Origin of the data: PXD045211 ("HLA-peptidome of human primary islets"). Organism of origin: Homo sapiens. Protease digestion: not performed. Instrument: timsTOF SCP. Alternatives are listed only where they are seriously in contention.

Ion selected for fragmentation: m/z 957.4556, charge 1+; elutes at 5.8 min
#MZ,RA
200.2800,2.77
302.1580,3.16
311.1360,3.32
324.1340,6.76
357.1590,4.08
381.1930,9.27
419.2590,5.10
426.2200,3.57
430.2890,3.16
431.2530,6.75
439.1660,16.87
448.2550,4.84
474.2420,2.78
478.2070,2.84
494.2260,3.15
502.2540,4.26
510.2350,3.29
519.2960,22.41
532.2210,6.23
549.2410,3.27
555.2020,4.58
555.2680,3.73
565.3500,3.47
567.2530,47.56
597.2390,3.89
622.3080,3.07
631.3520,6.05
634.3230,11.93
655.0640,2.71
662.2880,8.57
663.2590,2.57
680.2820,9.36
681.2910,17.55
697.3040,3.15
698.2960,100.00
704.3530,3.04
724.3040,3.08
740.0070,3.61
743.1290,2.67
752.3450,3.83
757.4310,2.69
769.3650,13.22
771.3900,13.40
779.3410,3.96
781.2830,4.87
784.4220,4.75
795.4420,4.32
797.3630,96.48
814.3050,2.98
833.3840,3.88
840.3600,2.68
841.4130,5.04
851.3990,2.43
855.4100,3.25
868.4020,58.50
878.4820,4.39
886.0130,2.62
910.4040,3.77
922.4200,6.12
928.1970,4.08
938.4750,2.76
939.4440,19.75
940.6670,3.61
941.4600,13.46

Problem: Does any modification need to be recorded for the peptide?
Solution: No reportable modification.

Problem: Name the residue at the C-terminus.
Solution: Residue: alanine (A).

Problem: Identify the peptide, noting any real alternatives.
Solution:
- GEHDKMVAA - 99%

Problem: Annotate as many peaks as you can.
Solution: 302.16 is int. MVA, 324.13 is b3, 381.19 is int. HDK, 439.17 is b4, 474.24 is int. DKMV, 510.24 is int. EHDK, 519.30 is y5, 549.24 is b5-H2O, 567.25 is b5, 634.32 is y6, 680.28 is b6-H2O, 698.30 is b6, 769.37 is a7, 771.39 is y7, 779.34 is b7-H2O, 797.36 is b7, 868.40 is b8, 939.44 is precursor-H2O

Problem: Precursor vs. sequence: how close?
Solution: Theory gives m/z 957.4458; the error is then +10.2 ppm.